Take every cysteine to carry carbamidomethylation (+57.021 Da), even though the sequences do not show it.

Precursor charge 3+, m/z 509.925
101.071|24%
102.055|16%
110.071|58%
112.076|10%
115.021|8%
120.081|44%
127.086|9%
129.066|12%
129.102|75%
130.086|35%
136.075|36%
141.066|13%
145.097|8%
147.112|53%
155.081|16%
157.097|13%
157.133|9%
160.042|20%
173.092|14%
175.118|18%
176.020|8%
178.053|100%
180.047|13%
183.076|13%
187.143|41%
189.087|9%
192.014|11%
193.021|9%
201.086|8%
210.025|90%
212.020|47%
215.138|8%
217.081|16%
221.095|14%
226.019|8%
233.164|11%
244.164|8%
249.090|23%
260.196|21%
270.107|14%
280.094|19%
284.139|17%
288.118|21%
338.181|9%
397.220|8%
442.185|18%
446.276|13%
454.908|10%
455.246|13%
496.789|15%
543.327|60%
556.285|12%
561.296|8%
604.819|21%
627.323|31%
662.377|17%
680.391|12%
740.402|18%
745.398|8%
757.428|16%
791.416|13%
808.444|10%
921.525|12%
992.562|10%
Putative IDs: {"M[Oxidation]TASEALQHPWLK": 0.99}
Modifications: oxidation on M1; Formula: C68H106N18O20S; Bond coverage: 10 of 12; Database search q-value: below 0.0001; Residues whose order the peaks leave open: M1-T2, S4-E5
Peak labels: 101.071 = immonium Q; 102.055 = immonium E; 110.071 = immonium H; 129.102 = y1-H2O; 130.086 = y1-NH3; 147.112 = y1; 221.095 = a2; 249.090 = b2; 260.196 = y2; 270.107 = internal-ASE-H2O; 288.118 = internal-ASE; 397.220 = internal-PWL; 446.276 = y3; 496.789 = y8++; 543.327 = y4; 604.819 = y10++; 680.391 = y5; 791.416 = y6-NH3; 808.444 = y6; 921.525 = y7; 992.562 = y8

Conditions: Organisms in this study: Homo sapiens and Mus musculus. Experimental condition: material: iPSC-derived cardiomyocytes; time: day 105 of differentiation; extract: mitochondria-enriched protein extract. Peptides were generated by digestion with trypsin. Spectrometer: Q Exactive.